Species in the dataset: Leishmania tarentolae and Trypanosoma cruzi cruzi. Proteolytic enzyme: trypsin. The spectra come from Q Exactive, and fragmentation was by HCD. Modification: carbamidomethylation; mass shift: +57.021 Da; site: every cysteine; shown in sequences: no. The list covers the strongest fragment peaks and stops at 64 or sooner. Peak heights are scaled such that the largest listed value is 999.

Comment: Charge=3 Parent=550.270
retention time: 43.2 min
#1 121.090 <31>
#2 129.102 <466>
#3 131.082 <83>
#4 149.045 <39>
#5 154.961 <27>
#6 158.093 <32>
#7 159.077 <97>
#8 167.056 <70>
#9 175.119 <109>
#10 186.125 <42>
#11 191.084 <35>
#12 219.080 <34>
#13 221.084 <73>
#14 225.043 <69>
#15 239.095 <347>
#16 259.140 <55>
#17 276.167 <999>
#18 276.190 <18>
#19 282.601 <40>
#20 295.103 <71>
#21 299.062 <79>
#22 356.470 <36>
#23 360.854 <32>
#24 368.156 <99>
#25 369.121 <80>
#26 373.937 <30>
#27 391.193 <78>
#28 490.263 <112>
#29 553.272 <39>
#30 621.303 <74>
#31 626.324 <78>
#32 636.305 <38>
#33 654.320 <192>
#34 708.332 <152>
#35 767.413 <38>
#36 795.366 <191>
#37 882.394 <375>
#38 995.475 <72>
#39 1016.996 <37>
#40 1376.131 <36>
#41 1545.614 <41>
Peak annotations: y1 (175.119), y2 (276.167), y3 (391.193), y4 (490.263), y5 (621.303), y6 (708.332), y7 (795.366), y8 (882.394), y9 (995.475), b2 (159.077), b6 (654.320), y1-NH3 (158.093), y2-NH3 (259.140), b6-H2O (636.305), a2 (131.082), a6 (626.324), int GK (186.125), int SM-CO (191.084), int SM (219.080), int TEH (368.156)
Sequence: TGKTEHLSSSMVDTR
How sure: 99%
Elemental formula: C66H113N21O26S
Calculated mass: 1647.7886 Da
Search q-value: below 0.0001
Precursor neutral mass: 1647.788 Da
Residues the ladder does not order: T1-G2, K3-H6